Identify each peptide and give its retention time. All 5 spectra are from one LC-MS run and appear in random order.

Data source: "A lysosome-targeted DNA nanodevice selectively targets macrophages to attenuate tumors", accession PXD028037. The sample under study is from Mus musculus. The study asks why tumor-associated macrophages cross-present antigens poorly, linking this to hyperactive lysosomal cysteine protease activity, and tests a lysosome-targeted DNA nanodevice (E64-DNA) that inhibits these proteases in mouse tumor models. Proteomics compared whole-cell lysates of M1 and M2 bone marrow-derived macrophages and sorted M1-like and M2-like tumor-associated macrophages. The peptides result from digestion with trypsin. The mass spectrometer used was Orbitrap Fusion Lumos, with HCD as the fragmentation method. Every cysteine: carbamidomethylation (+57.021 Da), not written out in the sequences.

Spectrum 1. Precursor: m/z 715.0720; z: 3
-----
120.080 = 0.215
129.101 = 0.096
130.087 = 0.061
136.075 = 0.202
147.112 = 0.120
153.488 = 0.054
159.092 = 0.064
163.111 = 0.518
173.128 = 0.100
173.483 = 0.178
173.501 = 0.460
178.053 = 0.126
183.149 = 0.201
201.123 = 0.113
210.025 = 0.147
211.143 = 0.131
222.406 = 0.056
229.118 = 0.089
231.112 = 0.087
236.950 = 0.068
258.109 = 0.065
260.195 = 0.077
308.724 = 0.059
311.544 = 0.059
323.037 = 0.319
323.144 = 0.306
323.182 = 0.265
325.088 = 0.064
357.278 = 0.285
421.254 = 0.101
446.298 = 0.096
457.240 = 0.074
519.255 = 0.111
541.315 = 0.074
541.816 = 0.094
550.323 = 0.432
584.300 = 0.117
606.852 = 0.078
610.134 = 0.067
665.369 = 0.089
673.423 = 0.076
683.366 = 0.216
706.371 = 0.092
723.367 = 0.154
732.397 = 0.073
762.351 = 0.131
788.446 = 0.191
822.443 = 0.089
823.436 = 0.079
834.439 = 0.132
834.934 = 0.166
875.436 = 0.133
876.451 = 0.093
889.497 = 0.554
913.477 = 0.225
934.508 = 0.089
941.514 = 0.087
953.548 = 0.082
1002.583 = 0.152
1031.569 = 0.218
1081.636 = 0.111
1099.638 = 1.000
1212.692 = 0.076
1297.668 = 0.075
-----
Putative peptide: LN(deam)GQGLVFTLPLTDQVSVIK - confident, 98%
Ions assigned: 120.08: imm(F); 129.10: y1-18; 130.09: y1-17; 147.11: y1; 183.15: int. LP-28; 201.12: a2; 211.14: int. LP; 229.12: b2; 260.20: y2; 446.30: y4; 541.32: y10-18^2; 541.82: y10-17^2; 550.32: y10^2; 584.30: b6; 606.85: y11^2; 665.37: b7-18; 673.42: y6; 683.37: b7; 788.45: y7; 889.50: y8; 913.48: b9-18; 1002.58: y9; 1081.64: y10-18; 1099.64: y10
Eluted at 176.3 min

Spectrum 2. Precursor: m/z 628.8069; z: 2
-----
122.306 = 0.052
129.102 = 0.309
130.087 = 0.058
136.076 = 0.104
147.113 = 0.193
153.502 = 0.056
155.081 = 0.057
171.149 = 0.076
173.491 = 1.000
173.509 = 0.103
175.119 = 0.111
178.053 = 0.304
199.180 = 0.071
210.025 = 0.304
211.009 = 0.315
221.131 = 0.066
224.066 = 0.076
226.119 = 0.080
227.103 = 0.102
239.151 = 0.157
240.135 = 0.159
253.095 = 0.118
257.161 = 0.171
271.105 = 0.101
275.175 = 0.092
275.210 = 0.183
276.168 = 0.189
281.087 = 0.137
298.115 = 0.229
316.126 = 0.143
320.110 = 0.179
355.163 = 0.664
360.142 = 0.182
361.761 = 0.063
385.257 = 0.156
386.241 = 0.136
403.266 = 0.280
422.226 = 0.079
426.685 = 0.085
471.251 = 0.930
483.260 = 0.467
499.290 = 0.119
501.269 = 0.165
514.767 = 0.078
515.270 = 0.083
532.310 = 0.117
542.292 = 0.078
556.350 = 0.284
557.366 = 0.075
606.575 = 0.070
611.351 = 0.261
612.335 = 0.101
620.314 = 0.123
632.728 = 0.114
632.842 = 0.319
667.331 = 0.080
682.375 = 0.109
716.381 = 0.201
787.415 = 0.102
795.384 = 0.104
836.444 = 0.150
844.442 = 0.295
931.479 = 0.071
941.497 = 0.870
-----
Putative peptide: GGGGSPGACPALGAK - confident, 99%
Ions assigned: 129.10: y1-18; 130.09: y1-17; 147.11: y1; 226.12: int. PGA; 257.16: y3-18; 275.18: y3; 298.12: b5-18; 316.13: b5; 471.25: y10^2; 514.77: y11^2; 515.27: y11^2 isotope; 556.35: y6; 716.38: y7; 787.42: y8; 844.44: y9; 941.50: y10
Eluted at 39.7 min

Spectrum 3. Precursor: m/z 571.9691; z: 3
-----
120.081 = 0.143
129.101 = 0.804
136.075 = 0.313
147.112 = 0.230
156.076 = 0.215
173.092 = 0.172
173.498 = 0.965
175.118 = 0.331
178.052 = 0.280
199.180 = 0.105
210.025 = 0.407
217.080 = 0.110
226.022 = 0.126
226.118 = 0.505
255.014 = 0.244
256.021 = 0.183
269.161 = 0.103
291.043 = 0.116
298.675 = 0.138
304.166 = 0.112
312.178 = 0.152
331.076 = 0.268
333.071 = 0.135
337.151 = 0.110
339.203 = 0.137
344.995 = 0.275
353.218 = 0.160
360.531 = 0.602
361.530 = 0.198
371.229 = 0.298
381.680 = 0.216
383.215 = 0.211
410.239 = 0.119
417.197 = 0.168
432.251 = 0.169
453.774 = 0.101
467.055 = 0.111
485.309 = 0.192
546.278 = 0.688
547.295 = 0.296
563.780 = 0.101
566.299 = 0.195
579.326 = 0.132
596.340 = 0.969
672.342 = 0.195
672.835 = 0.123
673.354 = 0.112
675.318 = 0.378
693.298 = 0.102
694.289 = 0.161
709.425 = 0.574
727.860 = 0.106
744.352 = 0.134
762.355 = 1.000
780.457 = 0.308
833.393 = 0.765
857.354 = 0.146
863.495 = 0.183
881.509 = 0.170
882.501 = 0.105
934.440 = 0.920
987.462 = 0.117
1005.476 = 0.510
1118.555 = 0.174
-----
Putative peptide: KLEPQIATASEYAHR - confident, 99%
Ions assigned: 136.08: imm(Y); 173.09: int. AT; 175.12: y1; 217.08: int. SE; 226.12: int. PQ; 298.68: b5^2; 312.18: y2; 339.20: int. PQI; 353.22: b3-18; 371.23: b3; 381.68: y6^2; 383.22: y3; 410.24: int. PQIA; 417.20: y7^2; 432.25: b8-18^2; 546.28: y4; 566.30: p-17^3; 596.34: b5; 672.34: y12^2; 675.32: y5; 709.43: b6; 727.86: y13-18^2; 744.35: y6-18; 762.36: y6; 780.46: b7; 833.39: y7; 863.50: b8-18; 881.51: b8; 934.44: y8; 987.46: y9-18; 1005.48: y9; 1118.56: y10
Eluted at 60.7 min

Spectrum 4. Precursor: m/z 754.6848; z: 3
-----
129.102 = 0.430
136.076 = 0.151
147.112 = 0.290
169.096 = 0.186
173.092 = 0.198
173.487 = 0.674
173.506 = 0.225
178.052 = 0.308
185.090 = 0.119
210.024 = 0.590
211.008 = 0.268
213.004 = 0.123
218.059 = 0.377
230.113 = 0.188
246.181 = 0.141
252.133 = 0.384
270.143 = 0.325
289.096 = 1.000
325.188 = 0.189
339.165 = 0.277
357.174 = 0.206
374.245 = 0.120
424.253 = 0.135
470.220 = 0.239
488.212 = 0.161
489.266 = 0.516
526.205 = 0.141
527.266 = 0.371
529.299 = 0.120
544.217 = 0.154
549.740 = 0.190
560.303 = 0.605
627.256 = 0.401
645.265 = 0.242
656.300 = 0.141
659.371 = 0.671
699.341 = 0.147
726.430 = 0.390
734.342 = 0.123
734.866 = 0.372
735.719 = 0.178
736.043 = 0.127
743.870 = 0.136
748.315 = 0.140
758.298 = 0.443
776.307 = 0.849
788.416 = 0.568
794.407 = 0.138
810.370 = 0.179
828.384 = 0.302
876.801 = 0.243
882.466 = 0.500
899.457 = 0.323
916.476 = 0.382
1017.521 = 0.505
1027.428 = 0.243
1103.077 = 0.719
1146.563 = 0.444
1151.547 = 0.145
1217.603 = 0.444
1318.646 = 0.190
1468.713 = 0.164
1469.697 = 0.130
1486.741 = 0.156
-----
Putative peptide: CGAPSATMPATAETQEVADQVK - confident, 99%
Ions assigned: 129.10: y1-18; 147.11: y1; 169.10: int. AP; 173.09: int. AT; 185.09: int. PS; 218.06: b2; 230.11: int. TQ; 246.18: y2; 252.13: int. PAT-18; 270.14: int. PAT; 289.10: b3; 339.17: int. QEV-18; 357.17: int. QEV; 489.27: y4; 526.21: b6-18; 544.22: b6; 560.30: y5; 627.26: b7-18; 645.27: b7; 659.37: y6; 734.87: y14-18^2; 743.87: y14^2; 748.32: a8; 758.30: b8-18; 776.31: b8; 788.42: y7; 916.48: y8; 1017.52: y9; 1027.43: b11-18; 1146.56: y10; 1217.60: y11; 1318.65: y12; 1468.71: y14-18; 1469.70: y14-17; 1486.74: y14
Eluted at 93.3 min

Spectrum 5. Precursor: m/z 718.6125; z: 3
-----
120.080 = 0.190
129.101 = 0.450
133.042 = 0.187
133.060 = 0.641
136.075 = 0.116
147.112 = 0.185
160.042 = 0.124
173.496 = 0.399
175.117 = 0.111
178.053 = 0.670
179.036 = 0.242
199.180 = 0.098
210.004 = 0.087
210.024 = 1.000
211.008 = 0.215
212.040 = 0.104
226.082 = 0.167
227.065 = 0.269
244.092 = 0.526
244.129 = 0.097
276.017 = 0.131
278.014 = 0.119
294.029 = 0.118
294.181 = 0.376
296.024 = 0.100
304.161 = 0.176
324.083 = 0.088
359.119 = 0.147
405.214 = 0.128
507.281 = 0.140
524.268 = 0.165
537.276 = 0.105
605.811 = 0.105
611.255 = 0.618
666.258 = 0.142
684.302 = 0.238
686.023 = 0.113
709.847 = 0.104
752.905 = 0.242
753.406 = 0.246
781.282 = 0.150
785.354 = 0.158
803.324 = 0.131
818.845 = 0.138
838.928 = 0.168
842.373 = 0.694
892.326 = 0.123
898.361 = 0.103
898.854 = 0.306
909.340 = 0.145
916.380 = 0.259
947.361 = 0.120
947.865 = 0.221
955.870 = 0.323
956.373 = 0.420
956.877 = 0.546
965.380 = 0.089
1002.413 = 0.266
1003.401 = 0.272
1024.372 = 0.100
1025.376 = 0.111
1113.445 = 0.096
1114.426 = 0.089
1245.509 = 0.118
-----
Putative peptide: DQDCDKFN(deam)QCGTCTEFK - confident, 98%
Ions assigned: 120.08: imm(F); 129.10: y1-18; 133.04: imm(C(cam)); 147.11: y1; 226.08: b2-18; 227.07: b2-17; 244.09: b2; 294.18: y2; 359.12: b3; 405.21: y3-18; 524.27: y4; 684.30: y5; 785.35: y6; 842.37: y7; 892.33: b7-17; 898.36: y14^2; 909.34: b7; 947.36: y15-17^2; 947.87: y15-17^2 isotope; 955.87: y15^2; 956.37: y15^2 isotope; 956.88: y15^2 2nd isotope; 1002.41: y8; 1024.37: b8; 1025.38: b8 isotope; 1113.45: y9-17; 1245.51: y10
Eluted at 61.3 min